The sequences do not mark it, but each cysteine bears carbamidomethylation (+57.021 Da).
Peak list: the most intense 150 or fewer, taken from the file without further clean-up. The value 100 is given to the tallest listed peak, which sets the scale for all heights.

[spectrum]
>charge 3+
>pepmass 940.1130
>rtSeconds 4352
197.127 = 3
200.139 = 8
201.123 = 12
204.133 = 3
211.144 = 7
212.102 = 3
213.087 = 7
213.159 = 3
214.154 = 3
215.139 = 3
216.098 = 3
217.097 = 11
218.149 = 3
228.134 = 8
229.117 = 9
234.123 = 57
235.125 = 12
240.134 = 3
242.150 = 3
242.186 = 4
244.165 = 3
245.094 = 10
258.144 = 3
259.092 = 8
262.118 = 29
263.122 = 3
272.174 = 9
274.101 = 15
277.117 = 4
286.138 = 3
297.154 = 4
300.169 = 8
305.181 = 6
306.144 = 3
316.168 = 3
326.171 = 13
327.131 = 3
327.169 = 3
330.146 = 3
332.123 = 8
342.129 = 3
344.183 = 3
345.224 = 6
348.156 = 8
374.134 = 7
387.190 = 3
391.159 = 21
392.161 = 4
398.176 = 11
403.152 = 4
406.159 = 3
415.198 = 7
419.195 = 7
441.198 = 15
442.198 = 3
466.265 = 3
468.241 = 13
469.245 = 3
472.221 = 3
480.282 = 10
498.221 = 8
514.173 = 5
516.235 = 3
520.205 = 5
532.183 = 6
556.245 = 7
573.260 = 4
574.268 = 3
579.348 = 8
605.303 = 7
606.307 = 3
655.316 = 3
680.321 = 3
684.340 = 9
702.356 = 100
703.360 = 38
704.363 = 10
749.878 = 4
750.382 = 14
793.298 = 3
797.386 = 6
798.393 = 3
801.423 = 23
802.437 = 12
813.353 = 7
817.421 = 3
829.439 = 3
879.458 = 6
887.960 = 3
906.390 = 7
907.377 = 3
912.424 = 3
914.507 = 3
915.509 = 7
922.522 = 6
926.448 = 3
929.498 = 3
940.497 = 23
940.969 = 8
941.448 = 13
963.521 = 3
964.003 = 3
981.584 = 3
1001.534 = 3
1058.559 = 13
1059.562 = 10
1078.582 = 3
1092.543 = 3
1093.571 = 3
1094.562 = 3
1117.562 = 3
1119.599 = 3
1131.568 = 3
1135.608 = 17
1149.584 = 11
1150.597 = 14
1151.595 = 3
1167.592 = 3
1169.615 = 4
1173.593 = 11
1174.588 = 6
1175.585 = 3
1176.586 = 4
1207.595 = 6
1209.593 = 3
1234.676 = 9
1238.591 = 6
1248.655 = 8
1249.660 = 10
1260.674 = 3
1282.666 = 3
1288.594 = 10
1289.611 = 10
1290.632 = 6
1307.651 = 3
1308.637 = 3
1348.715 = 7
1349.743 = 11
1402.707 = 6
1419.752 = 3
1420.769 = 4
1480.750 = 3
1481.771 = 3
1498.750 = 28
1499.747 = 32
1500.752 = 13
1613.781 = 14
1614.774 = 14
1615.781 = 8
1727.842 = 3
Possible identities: {"NFEETGDIWIDPLDDGSIVPHYSAK": "confident"}
Modified residues: none
Molecular formula: C127H184N30O43
Precursor mass error: +1.4 ppm
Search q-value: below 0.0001
Source protein: NmrA-like domain-containing protein (PTTT1_LOCUS33160, A0A8J9X8W0)
Location: 142-166
Organism: Phaeodactylum tricornutum
Observed mass: 2817.317 Da
Order not fixed by the main ion series: N1-F2, T5-D7, W9-I10, P12-D14, A24-K25
Peak identities:
ion	m/z
int. VP	197.127
y2-H2O	200.139
y2-NH3	201.123
int. PL	211.144
int. DP	213.087
int. IV	213.159
y2	218.149
int. DI	229.117
a2	234.123
a2 13C	235.125
int. GSI-H2O	240.134
b2-NH3	245.094
int. GSI	258.144
int. EE	259.092
b2	262.118
b2 13C	263.122
int. IW-CO	272.174
int. TGD	274.101
int. FE	277.117
int. GDI	286.138
int. IW	300.169
y3	305.181
int. IDP	326.171
b3-NH3	374.134
b3	391.159
b3 13C	392.161
int. FEE	406.159
int. DIW	415.198
int. DPLD	441.198
int. DPLD 13C	442.198
y4	468.241
y4 13C	469.245
int. GDIW	472.221
int. PLDDG	498.221
b4	520.205
y5	605.303
y5 13C	606.307
y6-H2O	684.340
y6	702.356
y6 13C	703.360
y6 13C2	704.363
y14(2+)	749.878
b7	793.298
y7	801.423
b8	906.390
y8	914.507
y9	1001.534
y10	1058.559
y10 13C	1059.562
y11	1173.593
y11 13C	1174.588
y11 13C2	1175.585
y11 13C3	1176.586
y14-H2O	1480.750
y14	1498.750
y14 13C	1499.747
y14 13C2	1500.752
y15	1613.781
y15 13C	1614.774
y15 13C2	1615.781

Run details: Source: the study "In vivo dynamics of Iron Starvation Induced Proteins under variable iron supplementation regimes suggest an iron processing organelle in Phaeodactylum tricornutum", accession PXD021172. The sample under study is from Phaeodactylum tricornutum. Proteolysis was carried out with trypsin. The instrument used was Q Exactive Plus.